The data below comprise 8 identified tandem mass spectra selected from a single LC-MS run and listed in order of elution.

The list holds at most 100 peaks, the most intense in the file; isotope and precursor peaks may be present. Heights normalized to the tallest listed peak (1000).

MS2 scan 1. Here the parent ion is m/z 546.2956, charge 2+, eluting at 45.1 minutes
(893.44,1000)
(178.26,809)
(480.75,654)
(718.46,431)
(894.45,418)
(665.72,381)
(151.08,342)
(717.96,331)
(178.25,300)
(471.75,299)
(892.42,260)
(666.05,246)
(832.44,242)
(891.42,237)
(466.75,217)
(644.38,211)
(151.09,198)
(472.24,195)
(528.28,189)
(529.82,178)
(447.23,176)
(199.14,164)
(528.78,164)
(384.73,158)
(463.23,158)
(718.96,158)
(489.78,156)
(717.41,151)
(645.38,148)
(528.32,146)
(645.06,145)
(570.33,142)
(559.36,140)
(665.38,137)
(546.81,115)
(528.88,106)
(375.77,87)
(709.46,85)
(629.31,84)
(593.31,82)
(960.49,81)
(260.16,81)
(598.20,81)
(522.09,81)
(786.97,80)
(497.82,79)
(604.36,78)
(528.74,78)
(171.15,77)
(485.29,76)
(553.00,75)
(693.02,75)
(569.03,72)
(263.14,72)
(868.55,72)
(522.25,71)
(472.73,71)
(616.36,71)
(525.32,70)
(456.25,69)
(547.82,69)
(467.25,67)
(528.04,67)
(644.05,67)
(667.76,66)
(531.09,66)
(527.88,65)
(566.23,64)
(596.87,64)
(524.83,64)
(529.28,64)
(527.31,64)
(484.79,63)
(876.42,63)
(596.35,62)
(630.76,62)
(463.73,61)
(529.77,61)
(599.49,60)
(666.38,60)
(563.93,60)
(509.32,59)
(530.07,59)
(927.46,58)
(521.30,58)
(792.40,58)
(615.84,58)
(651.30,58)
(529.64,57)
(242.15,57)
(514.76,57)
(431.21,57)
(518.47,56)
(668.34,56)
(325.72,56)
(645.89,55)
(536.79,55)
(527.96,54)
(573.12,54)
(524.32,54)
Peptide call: VVTNRFDQL
Match confidence: very strong
Calculated mass: 1090.5771 Da
Error: -0.4 ppm
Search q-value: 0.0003
From protein: SERPINE1 mRNA-binding protein 1 (SERBP1, Q8NC51)
Taxon: Homo sapiens
Measured neutral mass: 1090.577 Da
Residues whose order the peaks leave open: N4-R5
What each peak is: a(2) 171.15, b(2) 199.14, y(2)-18 242.15, y(2) 260.16, y(7)(2+) 447.23, b(8)-18(2+) 471.75, b(8)-17(2+) 472.24, b(8)-17(2+) isotope 472.73, b(8)(2+) 480.75, y(4) 522.25, b(5) 570.33, b(6) 717.41, y(6) 792.40, b(7) 832.44, y(7)-17 876.42, y(7) 893.44, y(7) isotope 894.45, b(8) 960.49

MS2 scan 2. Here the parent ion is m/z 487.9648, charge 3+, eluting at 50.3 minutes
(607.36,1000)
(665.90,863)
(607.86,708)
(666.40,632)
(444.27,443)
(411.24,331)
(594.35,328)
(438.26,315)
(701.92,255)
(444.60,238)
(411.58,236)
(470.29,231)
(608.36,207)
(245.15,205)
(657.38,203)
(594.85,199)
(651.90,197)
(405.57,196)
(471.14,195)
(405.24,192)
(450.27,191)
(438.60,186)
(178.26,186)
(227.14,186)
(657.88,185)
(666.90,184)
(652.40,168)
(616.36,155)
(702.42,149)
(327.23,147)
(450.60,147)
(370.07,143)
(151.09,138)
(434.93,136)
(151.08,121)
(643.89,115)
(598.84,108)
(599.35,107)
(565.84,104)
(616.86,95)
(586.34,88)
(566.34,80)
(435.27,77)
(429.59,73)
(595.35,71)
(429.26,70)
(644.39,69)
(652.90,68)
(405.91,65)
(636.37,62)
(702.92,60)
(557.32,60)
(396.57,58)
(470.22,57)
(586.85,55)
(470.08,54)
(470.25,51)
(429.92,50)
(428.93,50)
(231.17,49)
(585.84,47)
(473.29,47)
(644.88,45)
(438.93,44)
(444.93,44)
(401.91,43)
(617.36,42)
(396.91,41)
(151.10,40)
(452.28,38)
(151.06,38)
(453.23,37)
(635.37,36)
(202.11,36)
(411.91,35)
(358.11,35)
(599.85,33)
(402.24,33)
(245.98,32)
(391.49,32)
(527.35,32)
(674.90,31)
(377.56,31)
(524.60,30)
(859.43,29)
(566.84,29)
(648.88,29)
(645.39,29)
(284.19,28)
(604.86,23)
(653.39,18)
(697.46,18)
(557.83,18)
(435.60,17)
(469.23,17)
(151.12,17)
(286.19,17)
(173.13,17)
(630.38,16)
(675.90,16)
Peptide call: RPRPRPLWATVL
Match confidence: very strong
Calculated mass: 1460.8728 Da
Error: -0.2 ppm
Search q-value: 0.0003
From protein: Integrin beta-3 (ITGB3, P05106)
Taxon: Homo sapiens
Measured neutral mass: 1460.873 Da
Residues whose order the peaks leave open: R3-A9
What each peak is: y(2) 231.17, b(9)-17(2+) 557.32, b(9)-17(2+) isotope 557.83, b(9)(2+) 565.84, b(9)(2+) isotope 566.34, b(9)(2+) 2nd isotope 566.84, y(10)(2+) 604.86, b(10)-18(2+) 607.36, b(10)-18(2+) isotope 607.86, b(10)-18(2+) 2nd isotope 608.36, b(10)(2+) 616.36, b(10)(2+) isotope 616.86, b(10)(2+) 2nd isotope 617.36, y(11)(2+) 653.39, b(11)-17(2+) 657.38, b(11)-17(2+) isotope 657.88, b(11)(2+) 665.90, b(11)(2+) isotope 666.40, b(11)(2+) 2nd isotope 666.90

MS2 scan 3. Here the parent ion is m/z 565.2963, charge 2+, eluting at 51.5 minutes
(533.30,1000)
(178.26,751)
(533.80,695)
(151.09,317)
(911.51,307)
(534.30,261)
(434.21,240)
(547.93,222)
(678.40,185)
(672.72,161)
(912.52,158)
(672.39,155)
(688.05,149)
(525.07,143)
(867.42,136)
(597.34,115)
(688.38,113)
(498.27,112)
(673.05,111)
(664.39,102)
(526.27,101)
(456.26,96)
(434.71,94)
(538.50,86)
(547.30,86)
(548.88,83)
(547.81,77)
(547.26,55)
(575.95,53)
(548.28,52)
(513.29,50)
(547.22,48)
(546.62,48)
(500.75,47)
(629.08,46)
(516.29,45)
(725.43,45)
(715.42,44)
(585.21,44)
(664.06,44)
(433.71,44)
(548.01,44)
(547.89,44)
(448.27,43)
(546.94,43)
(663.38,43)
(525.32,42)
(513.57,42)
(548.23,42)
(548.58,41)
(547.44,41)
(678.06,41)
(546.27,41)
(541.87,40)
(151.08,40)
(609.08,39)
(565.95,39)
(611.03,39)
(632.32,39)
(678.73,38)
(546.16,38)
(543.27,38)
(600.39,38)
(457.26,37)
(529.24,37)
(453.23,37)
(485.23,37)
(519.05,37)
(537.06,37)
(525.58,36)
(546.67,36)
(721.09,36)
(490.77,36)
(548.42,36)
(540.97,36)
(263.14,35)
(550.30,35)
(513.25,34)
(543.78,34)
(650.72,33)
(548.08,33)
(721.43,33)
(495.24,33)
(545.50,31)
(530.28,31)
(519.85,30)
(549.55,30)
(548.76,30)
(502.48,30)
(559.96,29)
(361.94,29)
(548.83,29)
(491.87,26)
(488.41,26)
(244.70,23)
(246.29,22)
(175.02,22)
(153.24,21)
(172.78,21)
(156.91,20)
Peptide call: AM[Oxidation]WKVGFFK
Match confidence: strong
Calculated mass: 1128.5790 Da
Error: -0.9 ppm
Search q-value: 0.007
From protein: Integrin alpha-IIb (ITGA2B, P08514)
Taxon: Homo sapiens
Measured neutral mass: 1128.578 Da
Residues whose order the peaks leave open: A1-M2, G6-K9
What each peak is: y(7)(2+) 456.26, y(4) 498.27, prec-64(2+) 533.30, prec-64(2+) isotope 533.80, prec-64(2+) 2nd isotope 534.30, y(5) 597.34, b(5) 632.32, y(6) 725.43, y(7) 911.51, y(7) isotope 912.52

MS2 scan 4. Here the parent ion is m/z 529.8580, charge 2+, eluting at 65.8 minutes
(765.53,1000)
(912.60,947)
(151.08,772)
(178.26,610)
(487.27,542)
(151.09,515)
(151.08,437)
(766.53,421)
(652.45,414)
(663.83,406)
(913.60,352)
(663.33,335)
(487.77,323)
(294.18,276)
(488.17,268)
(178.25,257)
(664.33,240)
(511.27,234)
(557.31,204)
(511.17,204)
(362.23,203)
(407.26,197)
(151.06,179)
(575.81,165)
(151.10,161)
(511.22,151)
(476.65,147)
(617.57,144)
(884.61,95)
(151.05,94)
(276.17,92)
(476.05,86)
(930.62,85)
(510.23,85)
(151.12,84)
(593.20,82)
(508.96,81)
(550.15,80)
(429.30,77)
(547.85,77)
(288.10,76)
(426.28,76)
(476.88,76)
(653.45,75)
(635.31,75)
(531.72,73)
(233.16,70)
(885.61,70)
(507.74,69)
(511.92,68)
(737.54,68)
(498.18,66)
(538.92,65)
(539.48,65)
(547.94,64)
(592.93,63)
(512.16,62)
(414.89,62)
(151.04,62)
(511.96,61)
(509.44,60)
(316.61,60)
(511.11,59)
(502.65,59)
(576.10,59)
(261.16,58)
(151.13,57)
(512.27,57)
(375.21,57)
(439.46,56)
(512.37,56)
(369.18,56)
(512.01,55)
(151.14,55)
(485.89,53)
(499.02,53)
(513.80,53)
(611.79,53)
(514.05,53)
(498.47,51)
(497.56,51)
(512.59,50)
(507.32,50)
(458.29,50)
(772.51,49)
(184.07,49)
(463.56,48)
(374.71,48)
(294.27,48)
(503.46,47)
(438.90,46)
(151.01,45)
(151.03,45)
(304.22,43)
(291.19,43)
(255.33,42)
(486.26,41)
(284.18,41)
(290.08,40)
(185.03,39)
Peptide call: GVLRLLLFK
Match confidence: very strong
Calculated mass: 1057.7012 Da
Error: +0.2 ppm
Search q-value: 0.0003
From protein: Pre T-cell antigen receptor alpha (PTCRA, Q6ISU1)
Taxon: Homo sapiens
Measured neutral mass: 1057.701 Da
Residues whose order the peaks leave open: G1-R4
What each peak is: y(2)-18 276.17, y(2) 294.18, y(3) 407.26, b(4) 426.28, b(6) 652.45, b(6) isotope 653.45, a(7) 737.54, b(7) 765.53, b(7) isotope 766.53, y(6)-17 772.51, a(8) 884.61, a(8) isotope 885.61, b(8) 912.60, b(8) isotope 913.60

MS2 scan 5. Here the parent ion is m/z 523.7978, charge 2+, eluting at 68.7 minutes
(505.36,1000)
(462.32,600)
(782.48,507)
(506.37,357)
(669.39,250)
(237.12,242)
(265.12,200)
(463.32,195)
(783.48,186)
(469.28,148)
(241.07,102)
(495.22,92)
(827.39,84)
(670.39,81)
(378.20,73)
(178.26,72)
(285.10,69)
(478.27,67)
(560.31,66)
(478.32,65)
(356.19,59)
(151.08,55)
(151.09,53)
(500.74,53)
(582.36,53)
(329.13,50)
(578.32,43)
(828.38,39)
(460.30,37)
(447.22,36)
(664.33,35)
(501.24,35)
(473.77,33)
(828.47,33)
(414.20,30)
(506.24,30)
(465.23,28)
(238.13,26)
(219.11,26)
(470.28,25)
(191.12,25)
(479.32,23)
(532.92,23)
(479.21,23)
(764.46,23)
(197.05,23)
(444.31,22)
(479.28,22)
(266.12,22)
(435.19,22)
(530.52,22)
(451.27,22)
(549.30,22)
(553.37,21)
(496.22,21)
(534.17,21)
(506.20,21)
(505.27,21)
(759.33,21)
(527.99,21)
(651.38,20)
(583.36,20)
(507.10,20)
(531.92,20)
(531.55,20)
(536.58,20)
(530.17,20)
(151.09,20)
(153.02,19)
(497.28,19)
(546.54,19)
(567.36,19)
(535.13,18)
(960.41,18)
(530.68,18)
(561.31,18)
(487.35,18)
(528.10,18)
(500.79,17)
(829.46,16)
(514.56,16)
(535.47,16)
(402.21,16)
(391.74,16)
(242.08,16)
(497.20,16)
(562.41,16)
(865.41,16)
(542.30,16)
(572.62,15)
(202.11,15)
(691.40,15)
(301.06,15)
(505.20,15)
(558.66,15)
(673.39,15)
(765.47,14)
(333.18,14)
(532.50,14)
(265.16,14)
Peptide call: YTLSLPAVSP-[Amidated]
Match confidence: strong
Calculated mass: 1045.5808 Da
Error: +0.2 ppm
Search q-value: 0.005
From protein: Melanoma-associated antigen C3 (MAGEC3, Q8TD91)
Taxon: Homo sapiens
Measured neutral mass: 1045.581 Da
Residues whose order the peaks leave open: Y1-T2, P6-P10
What each peak is: a(2) 237.12, a(2) isotope 238.13, b(2) 265.12, b(2) isotope 266.12, b(3) 378.20, b(4)-18 447.22, y(5)-18 451.27, b(4) 465.23, y(5) 469.28, y(5) isotope 470.28, b(5)-18 560.31, b(5)-18 isotope 561.31, b(5) 578.32, y(6) 582.36, y(6) isotope 583.36, y(7)-18 651.38, y(7) 669.39, y(7) isotope 670.39, y(8)-18 764.46, y(8)-18 isotope 765.47, y(8) 782.48, y(8) isotope 783.48

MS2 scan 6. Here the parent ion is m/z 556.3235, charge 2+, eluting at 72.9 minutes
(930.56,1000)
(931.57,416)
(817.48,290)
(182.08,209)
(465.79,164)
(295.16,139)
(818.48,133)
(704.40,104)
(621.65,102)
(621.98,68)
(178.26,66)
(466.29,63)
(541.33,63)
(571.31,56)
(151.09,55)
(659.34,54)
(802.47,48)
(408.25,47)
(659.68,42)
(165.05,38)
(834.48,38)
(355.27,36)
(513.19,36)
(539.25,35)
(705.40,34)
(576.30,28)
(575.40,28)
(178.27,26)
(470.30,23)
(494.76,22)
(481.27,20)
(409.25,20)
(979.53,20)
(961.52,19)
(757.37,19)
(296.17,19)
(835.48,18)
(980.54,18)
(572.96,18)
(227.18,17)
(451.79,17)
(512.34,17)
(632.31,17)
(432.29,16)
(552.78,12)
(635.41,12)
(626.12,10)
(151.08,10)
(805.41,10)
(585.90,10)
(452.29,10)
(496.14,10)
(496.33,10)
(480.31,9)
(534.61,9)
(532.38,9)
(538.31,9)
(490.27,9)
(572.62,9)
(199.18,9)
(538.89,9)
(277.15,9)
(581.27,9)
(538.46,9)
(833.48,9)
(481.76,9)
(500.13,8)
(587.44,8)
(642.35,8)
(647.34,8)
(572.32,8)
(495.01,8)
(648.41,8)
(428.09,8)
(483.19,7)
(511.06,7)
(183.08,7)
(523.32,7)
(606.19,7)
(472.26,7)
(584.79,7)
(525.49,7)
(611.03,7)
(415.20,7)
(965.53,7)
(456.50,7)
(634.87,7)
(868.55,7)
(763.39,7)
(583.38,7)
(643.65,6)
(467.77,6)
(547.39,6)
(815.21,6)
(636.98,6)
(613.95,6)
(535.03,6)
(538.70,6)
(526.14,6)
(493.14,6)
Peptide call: KLLDAYLLY
Match confidence: very strong
Calculated mass: 1110.6325 Da
Error: -0.0 ppm
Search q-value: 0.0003
From protein: Dolichyl-diphosphooligosaccharide--protein glycosyltransferase subunit DAD1 (DAD1, P61803)
Taxon: Homo sapiens
Measured neutral mass: 1110.632 Da
Residues whose order the peaks leave open: K1-L3
What each peak is: y(1) 182.08, y(1) isotope 183.08, internal-LL-28 199.18, internal-LL 227.18, y(2)-18 277.15, y(2) 295.16, y(2) isotope 296.17, b(3) 355.27, y(3) 408.25, b(7)(2+) 409.25, b(8)(2+) 465.79, b(8)(2+) isotope 466.29, b(4) 470.30, b(5)-18 523.32, b(5) 541.33, y(4) 571.31, y(4) isotope 572.32, y(5) 642.35, b(6) 704.40, b(6) isotope 705.40, y(6) 757.37, b(7) 817.48, b(7) isotope 818.48, b(8) 930.56, b(8) isotope 931.57, y(8)-18 965.53

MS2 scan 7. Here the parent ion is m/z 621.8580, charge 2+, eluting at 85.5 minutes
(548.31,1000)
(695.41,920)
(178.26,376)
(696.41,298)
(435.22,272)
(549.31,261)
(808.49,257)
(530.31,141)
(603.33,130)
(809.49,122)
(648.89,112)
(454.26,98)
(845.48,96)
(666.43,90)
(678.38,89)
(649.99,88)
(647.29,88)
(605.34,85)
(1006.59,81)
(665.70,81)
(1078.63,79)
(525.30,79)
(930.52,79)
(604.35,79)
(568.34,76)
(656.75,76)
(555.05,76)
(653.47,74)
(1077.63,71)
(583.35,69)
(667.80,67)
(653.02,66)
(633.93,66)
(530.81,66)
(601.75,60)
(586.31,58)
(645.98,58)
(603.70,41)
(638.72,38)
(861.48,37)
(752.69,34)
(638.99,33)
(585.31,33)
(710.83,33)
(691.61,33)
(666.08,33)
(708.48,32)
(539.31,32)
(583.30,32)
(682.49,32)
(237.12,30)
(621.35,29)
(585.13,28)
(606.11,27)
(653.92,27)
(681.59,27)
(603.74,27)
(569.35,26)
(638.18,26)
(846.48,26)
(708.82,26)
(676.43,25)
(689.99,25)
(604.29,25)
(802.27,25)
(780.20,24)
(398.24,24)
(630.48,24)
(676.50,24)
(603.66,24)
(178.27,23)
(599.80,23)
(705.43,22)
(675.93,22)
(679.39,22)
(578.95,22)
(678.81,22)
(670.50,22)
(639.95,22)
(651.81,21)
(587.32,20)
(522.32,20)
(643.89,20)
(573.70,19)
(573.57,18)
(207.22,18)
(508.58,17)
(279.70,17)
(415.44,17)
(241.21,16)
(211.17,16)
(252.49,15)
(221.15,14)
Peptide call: IAVNPSILPTAF
Match confidence: strong
Calculated mass: 1241.7020 Da
Error: -0.4 ppm
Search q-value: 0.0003
From protein: Bax inhibitor 1 (TMBIM6, P55061)
Taxon: Homo sapiens
Measured neutral mass: 1241.701 Da
Residues whose order the peaks leave open: I1-N4, P5-I7, P9-T10
What each peak is: y(2) 237.12, b(4) 398.24, y(4) 435.22, y(5) 548.31, y(5) isotope 549.31, b(7)-17 678.38, b(7)-17 isotope 679.39, b(7) 695.41, b(7) isotope 696.41, b(8) 808.49, b(8) isotope 809.49, y(8) 845.48, y(8) isotope 846.48, b(10) 1006.59, b(11) 1077.63, b(11) isotope 1078.63

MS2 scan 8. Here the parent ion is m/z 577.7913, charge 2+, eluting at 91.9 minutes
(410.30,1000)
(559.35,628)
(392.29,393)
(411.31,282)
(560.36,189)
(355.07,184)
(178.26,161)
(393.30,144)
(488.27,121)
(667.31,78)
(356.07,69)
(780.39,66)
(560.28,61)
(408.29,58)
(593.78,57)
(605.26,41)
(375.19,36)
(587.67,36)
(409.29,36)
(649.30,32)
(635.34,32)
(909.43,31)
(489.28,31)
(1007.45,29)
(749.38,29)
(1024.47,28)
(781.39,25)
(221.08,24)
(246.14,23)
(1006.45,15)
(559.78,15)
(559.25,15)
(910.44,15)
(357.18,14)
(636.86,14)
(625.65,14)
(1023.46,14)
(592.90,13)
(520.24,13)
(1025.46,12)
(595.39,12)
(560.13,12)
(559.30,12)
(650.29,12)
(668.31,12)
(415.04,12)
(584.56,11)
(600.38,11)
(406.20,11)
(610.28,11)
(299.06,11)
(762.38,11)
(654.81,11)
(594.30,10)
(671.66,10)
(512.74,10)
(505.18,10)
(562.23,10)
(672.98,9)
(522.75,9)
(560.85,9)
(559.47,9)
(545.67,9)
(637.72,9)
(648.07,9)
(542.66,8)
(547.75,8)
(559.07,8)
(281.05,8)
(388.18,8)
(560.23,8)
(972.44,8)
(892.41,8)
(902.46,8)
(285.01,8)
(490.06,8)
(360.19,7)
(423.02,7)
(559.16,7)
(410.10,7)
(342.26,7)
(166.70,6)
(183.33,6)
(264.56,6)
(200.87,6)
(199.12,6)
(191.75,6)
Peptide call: EYINFLENL
Match confidence: very strong
Calculated mass: 1153.5655 Da
Error: +2.2 ppm
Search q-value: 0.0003
From protein: Probable ATP-dependent RNA helicase DDX60-like (DDX60L, Q5H9U9)
Taxon: Homo sapiens
Measured neutral mass: 1153.568 Da
Residues whose order the peaks leave open: E1-I3, N8-L9
What each peak is: y(2) 246.14, y(3)-18 357.18, y(3) 375.19, b(3)-18 388.18, b(3) 406.20, y(4) 488.27, y(4) isotope 489.28, b(4) 520.24, y(5) 635.34, b(5)-18 649.30, b(5) 667.31, b(5) isotope 668.31, y(6) 749.38, b(6)-18 762.38, b(6) 780.39, b(6) isotope 781.39, b(7)-17 892.41, b(7) 909.43, b(7) isotope 910.44, b(8)-17 1006.45

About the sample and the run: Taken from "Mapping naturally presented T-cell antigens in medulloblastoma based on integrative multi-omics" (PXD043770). Sample from Homo sapiens. Conditions of this sample: material: brain tumor tissue; clinical group: medulloblastoma; extract: HLA class I immunoprecipitation (W6/32). Digestion: none; peptides measured without protease treatment. Measured on Orbitrap Fusion Lumos (CID).